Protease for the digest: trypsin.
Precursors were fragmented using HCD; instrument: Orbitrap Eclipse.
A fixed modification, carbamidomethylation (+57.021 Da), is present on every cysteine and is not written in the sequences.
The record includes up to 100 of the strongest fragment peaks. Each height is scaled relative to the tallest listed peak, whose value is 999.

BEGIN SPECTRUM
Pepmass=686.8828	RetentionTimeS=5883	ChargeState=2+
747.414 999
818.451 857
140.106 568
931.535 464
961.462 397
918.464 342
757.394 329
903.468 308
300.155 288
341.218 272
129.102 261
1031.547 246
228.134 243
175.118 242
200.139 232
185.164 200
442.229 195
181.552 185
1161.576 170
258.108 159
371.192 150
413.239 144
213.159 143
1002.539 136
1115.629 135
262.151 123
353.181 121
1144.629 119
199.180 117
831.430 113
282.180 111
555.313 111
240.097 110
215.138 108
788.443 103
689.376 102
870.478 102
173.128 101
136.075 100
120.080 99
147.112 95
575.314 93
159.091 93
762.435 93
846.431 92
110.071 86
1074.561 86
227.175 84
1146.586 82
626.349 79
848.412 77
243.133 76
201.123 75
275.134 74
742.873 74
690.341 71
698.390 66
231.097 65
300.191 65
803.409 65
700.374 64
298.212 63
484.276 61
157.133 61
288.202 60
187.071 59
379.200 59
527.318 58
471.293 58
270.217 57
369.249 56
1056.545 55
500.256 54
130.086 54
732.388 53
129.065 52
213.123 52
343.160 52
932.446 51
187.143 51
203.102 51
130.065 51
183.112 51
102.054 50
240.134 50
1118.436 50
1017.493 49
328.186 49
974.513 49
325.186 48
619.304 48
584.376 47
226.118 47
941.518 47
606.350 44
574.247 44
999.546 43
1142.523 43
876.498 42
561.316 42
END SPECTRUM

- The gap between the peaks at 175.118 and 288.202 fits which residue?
  The match is leucine or isoleucine (L/I): gap 113.084, residue mass 113.084.

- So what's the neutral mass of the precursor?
  It comes to 1371.751 Da, via (m/z − 1.00728) × 2.

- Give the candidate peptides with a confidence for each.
  1) AADK[Propionyl]LAPAQYIR (prob. 0.90)

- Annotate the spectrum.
  136.075	imm. Y
175.118	y1
240.097	b3-H2O
240.134	internal APA
258.108	b3
282.180	internal LAP
288.202	y2
369.249	internal K[Propionyl]LA
371.192	internal ADK[Propionyl]
413.239	internal DK[Propionyl]L
442.229	b4
484.276	internal ADK[Propionyl]L
527.318	a5
555.313	b5
561.316	y4-H2O
626.349	b6
747.414	y6
818.451	y7
931.535	y8

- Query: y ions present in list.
  y1, y2, y6, y7 and y8.

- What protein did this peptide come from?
  SNW domain-containing protein 1 (SNW1, Q13573, Homo sapiens), residues 167 to 178.